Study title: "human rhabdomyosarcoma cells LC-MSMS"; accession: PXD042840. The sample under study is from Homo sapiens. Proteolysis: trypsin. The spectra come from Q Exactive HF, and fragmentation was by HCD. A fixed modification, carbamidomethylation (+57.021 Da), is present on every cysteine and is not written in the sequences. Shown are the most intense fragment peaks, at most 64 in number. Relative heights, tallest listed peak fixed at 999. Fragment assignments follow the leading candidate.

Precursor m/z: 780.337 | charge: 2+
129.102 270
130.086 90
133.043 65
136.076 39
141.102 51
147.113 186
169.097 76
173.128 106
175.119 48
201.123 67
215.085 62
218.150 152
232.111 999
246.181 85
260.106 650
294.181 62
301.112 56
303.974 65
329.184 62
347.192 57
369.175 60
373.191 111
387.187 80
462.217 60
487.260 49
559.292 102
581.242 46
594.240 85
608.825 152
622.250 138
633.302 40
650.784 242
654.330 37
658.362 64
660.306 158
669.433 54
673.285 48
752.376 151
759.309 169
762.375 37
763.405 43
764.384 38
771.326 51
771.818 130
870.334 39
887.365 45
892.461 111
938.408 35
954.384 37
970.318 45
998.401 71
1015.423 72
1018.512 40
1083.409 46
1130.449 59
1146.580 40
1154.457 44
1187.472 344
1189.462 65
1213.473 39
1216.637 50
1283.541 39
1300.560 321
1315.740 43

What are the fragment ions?
147.113  y1 +K
218.150  y2 +A
347.192  y3 +E
462.217  y4 +D
622.250  y5 +C
759.309  y6 +H
887.365  y7 +Q
1015.423  y8 +Q
1130.449  y9 +D
1187.472  y10 +G
594.240  y10 2+
1300.560  y11 +L
650.784  y11 2+
260.106  b2 +CV
373.191  b3 +L
938.408  b8
1213.473  b10 +CD
129.102  y1-H2O
130.086  y1-NH3
201.123  y2-NH3
329.184  y3-H2O
870.334  y7-NH3
998.401  y8-NH3
1283.541  y11-NH3
133.043  a1
232.111  a2
771.326  p-H2O 2+
771.818  p-NH3 2+
301.112  internal GDQ

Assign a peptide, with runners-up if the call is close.
CVLGDQQHCDEAK - 0.99

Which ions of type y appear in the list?
y1, y2, y3, y4, y5, y6, y7, y8, y9, y10 and y11.

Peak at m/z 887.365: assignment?
m/z 887.365: y7, the last 7 residues (QHCDEAK), charge 1+.

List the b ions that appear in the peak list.
b2, b3, b8 and b10.

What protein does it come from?
Large ribosomal subunit protein uL1 (RPL10A, P62906), residues 66 to 78.